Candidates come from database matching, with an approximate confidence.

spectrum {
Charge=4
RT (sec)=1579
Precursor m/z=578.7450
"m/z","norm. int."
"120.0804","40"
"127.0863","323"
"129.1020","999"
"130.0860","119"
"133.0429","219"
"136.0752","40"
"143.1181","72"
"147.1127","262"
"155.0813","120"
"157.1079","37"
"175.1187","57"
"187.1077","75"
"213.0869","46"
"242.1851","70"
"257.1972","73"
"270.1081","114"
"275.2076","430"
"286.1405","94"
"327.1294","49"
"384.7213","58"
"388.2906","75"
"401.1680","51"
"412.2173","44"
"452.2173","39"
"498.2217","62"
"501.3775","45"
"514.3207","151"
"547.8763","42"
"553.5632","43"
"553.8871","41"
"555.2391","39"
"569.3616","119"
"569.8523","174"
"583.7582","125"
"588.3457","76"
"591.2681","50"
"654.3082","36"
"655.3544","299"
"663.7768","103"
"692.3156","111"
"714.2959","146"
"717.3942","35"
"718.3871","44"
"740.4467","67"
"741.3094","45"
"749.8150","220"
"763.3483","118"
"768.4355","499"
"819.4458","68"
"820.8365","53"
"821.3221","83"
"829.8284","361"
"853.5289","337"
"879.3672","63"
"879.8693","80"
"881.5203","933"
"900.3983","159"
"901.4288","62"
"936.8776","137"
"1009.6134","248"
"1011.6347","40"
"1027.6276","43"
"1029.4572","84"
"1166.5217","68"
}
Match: GPDGLDVC[Carbamidomethyl]ATC[Carbamidomethyl]HEHATC[Carbamidomethyl]QQR, high
Mods: carbamidomethylation on C8, carbamidomethylation on C11 and carbamidomethylation on C17 | Chemical formula: C90H142N32O34S3 | Monoisotopic mass: 2310.9528 Da | Mass error: -0.8 ppm | Matched intensity: 36% | Bond coverage: 16 of 19 | Taxon: Homo sapiens
Peak labels:
mz,ion
829.8284,y13^2+
127.0863,a2
749.8150,y12^2+
133.0429,imm(C(cam))
900.3983,y7
714.2959,y11^2+
936.8776,y15^2+
583.7582,y9^2+
155.0813,b2
763.3483,y6
270.1081,b3
692.3156,y5
663.7768,y10^2+
286.1405,internal DGL
1029.4572,y8
821.3221,y13-17^2+
879.8693,y14^2+ iso1
1166.5217,y9
879.3672,y14^2+
498.2217,internal PDGLD
175.1187,y1
820.8365,y13-18^2+
401.1680,internal DGLD
591.2681,y4
327.1294,b4
741.3094,y12-17^2+
553.5632,y13^3+
555.2391,b6
157.1079,y1-18
654.3082,b7

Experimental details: The sample was prepared from Homo sapiens. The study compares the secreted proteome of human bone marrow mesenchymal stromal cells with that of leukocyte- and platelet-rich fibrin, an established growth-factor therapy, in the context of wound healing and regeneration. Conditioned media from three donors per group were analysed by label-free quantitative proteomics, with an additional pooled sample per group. Recorded for this sample: material: L-PRF conditioned medium; extract: conditioned medium, 3 kDa ultrafiltration. For digestion, trypsin was used. Fragmentation was carried out by HCD, with LTQ Orbitrap Elite as the instrument.